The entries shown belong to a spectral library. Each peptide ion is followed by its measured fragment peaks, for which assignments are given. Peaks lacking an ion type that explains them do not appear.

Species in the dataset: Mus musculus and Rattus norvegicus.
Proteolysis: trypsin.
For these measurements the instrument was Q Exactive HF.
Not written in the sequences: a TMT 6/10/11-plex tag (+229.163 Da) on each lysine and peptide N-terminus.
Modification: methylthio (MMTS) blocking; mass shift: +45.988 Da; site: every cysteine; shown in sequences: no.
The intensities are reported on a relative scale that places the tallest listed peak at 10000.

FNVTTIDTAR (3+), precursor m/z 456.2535
* 112.087 = 241 imm R-NH3
* 120.080 = 972 imm F
* 145.096 = 275 internal TA-CO
* 158.092 = 1222 y1-NH3+
* 173.091 = 246 internal TA
* 175.118 = 2808 y1+
* 189.086 = 285 internal DT-CO
* 199.070 = 637 internal DT-H2O
* 217.081 = 313 internal DT
* 229.117 = 274 internal ID
* 229.128 = 627 y2-NH3+
* 230.169 = 7017 cleaved tag
* 246.154 = 252 y2+
* 347.201 = 3887 y3+
* 349.242 = 2333 a1+
* 377.236 = 4043 b1+
* 444.217 = 267 y4-H2O+
* 445.202 = 587 y4-NH3+
* 462.228 = 3428 y4+
* 463.284 = 2012 a2+
* 491.279 = 10000 b2+
* 562.352 = 2150 a3+
* 575.310 = 1913 y5+
* 590.346 = 3086 b3+
* 673.382 = 732 b4-H2O+
* 676.358 = 3555 y6+
* 691.394 = 542 b4+
* 774.425 = 363 b5-H2O+
* 777.406 = 687 y7+
Conf.: 99%

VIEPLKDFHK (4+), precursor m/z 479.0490
* 110.071 = 3809 imm H
* 120.080 = 2891 imm F
* 230.169 = 10000 cleaved tag
* 257.138 = 231 internal FH-CO
* 257.169 = 2632 y2++
* 285.133 = 602 internal FH
* 301.242 = 1788 a1+
* 329.237 = 4067 b1+
* 330.703 = 1626 y3++
* 376.273 = 7095 y1+
* 442.320 = 2201 b2+
* 448.277 = 247 y7+++
* 473.289 = 704 internal KD
* 474.795 = 192 precursor-NH3++++
* 513.332 = 1394 y2+
* 543.368 = 417 a3+
* 566.844 = 737 y5++
* 569.883 = 479 b6++
* 571.362 = 2544 b3+
* 627.394 = 4709 b7++
* 671.911 = 428 y7++
* 683.425 = 617 internal PLKD
* 700.928 = 806 b8++
* 775.424 = 245 y4+
Conf.: 99%